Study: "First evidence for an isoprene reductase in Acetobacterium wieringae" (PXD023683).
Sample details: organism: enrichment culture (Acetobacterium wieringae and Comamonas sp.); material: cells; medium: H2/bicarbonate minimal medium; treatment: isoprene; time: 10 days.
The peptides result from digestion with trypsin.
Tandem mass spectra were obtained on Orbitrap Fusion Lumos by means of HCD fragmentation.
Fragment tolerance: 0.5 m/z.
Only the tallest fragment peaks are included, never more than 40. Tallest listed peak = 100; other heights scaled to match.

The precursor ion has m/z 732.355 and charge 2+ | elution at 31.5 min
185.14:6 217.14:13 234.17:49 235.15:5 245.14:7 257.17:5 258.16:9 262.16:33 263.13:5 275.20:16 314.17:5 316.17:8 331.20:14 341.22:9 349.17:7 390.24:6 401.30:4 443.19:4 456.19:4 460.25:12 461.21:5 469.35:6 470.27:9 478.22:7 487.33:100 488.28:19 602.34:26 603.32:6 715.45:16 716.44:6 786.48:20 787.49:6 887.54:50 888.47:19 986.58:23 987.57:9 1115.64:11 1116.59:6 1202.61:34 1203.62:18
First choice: NFSEVTAIDPDQK
Probability correct: 0.99
Modified residues: none
Elemental formula: C63H98N16O24
Backbone bonds with an ion: 10 of 12
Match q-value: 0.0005
Peak annotations: [(234.17, "a2"), (245.14, "b2-NH3"), (257.17, "y2-H2O"), (258.16, "y2-NH3"), (262.16, "b2"), (275.20, "y2"), (331.20, "b3-H2O"), (349.17, "b3"), (390.24, "y3"), (460.25, "b4-H2O"), (469.35, "y4-H2O"), (470.27, "y4-NH3"), (478.22, "b4"), (487.33, "y4"), (488.28, "y4 M+1"), (602.34, "y5"), (603.32, "y5 M+1"), (715.45, "y6"), (716.44, "y6 M+1"), (786.48, "y7"), (787.49, "y7 M+1"), (887.54, "y8"), (888.47, "y8 M+1"), (986.58, "y9"), (987.57, "y9 M+1"), (1115.64, "y10"), (1116.59, "y10 M+1"), (1202.61, "y11"), (1203.62, "y11 M+1")]